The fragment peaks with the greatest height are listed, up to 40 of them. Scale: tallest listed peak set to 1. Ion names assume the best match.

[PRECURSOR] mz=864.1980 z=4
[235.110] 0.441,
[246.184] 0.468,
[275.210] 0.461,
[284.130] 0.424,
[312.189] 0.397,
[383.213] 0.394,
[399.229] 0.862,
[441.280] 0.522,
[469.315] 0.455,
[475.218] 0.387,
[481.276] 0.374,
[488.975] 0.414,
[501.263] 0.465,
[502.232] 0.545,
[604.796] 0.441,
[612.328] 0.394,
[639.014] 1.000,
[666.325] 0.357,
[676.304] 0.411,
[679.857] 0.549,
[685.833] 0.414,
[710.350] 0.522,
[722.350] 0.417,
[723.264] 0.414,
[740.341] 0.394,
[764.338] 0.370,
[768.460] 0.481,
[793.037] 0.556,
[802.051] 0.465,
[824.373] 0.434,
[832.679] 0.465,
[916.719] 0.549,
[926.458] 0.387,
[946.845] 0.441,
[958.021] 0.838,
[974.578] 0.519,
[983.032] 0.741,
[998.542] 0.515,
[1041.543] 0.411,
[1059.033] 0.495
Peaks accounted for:
275.210: y2 +KK
469.315: y4 +PP
768.460: y7 +LDA
441.280: y8++ +I
710.350: b7
998.542: y19-NH3++
Assignment: IAGNAPWDVPADYAVPVVDYTDAATILDAPPKK
How sure: unlikely, 25%
Runners-up: another sequence or form [likely, 75%]
Precursor neutral mass: 3452.763 Da

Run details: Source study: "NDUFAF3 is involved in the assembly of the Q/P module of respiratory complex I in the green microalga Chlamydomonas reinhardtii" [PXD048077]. Biological source: Chlamydomonas reinhardtii. The sample: material: purified mitochondria; extract: immunoprecipitation eluate. The digest was prepared with trypsin. Data were collected on Q Exactive.